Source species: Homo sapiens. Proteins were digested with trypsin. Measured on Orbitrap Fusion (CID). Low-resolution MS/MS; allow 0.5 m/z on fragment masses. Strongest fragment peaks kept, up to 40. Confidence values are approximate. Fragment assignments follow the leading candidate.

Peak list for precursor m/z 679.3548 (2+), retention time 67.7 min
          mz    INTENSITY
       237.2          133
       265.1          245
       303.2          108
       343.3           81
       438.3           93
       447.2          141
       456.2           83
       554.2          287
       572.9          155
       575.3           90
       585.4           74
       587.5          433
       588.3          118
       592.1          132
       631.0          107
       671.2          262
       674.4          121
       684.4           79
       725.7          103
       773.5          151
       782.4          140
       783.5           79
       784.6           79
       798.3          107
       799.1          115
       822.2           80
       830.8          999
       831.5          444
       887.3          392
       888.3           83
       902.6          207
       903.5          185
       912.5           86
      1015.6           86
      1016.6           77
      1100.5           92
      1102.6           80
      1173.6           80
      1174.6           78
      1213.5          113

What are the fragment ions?
* 447.2 = y4
* 575.3 = y5
* 674.4 = y6
* 773.5 = y7
* 902.6 = y8
* 1015.6 = y9
* 1102.6 = y10
* 1173.6 = y11
* 587.5 = y11++
* 343.3 = b4
* 456.2 = b5
* 585.4 = b6
* 684.4 = b7
* 438.3 = b5-H2O

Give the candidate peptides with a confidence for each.
- SPASIEVVKPMEA 99%

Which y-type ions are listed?
y4, y5, y6, y7, y8, y9, y10 and y11.

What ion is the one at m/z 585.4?
Peak m/z 585.4 -> b6: the first 6 residues (SPASIE), charge 1+.

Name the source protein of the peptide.
Guanine nucleotide-binding protein-like 3 (GNL3, Q9BVP2), residues 324 to 336.

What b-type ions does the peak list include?
b4, b5, b6 and b7.